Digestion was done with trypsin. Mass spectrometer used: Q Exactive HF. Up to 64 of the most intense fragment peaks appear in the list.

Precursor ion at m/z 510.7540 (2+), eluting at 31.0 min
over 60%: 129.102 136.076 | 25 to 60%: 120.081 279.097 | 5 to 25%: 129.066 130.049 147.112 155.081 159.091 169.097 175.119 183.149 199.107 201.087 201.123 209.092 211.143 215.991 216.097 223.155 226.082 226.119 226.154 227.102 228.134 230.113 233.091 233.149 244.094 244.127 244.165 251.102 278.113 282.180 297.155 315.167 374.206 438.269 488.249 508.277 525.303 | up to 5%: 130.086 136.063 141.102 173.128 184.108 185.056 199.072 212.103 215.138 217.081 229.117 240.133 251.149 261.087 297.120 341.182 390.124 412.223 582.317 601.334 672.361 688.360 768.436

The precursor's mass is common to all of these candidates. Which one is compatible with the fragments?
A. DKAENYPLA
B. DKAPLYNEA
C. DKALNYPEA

(B)
b and y ions that find a matching peak: 2 for A, 5 for B and 2 for C.

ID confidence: 0.98
What each peak is:
136.076 immonium Y
201.087 y2-H2O+
226.119 b2-H2O+
227.102 b2-NH3+
244.127 b2+
282.180 int APL
297.155 b3-H2O+
315.167 b3+
374.206 int PLY
412.223 b4+
488.249 int PLYN
508.277 b5-NH3+
525.303 b5+
688.360 b6+